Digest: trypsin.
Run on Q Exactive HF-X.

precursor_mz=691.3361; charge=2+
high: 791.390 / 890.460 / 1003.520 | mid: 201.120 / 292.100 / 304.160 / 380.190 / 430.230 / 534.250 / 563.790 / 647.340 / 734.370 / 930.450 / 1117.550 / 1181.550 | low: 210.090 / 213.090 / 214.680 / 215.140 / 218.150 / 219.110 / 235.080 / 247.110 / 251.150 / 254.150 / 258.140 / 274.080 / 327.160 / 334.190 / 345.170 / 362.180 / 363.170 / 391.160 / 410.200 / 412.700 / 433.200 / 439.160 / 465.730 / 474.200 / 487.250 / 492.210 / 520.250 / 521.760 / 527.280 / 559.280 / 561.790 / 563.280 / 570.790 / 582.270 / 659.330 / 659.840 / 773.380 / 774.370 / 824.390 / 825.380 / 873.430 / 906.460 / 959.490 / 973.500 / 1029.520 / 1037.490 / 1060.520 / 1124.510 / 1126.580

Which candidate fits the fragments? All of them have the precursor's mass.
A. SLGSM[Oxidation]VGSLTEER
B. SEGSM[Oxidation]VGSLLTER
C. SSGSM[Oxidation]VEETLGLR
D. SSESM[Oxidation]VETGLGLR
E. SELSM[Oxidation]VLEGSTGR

A, which is SLGSM[Oxidation]VGSLTEER. b and y ion matches: 14 for A, 1 for B, 0 for C, 0 for D and 0 for E.

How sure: 0.99
Peak assignments: [(201.120, "b2"), (215.140, "int LT"), (247.110, "int M[Oxidation]V"), (258.140, "b3"), (304.160, "y2"), (327.160, "b4-H2O"), (345.170, "b4"), (391.160, "int GSM[Oxidation]V"), (433.200, "y3"), (474.200, "b5-H2O"), (492.210, "b5"), (527.280, "b6-CH4SO"), (534.250, "y4"), (582.270, "y11-H2O^2+"), (647.340, "y5"), (659.330, "parent-CH4SO^2+"), (734.370, "y6"), (773.380, "y7-H2O"), (774.370, "y7-NH3"), (791.390, "y7"), (873.430, "y8-NH3"), (890.460, "y8"), (1037.490, "y9"), (1060.520, "y10-CH4SO"), (1117.550, "y11-CH4SO"), (1124.510, "y10"), (1181.550, "y11")]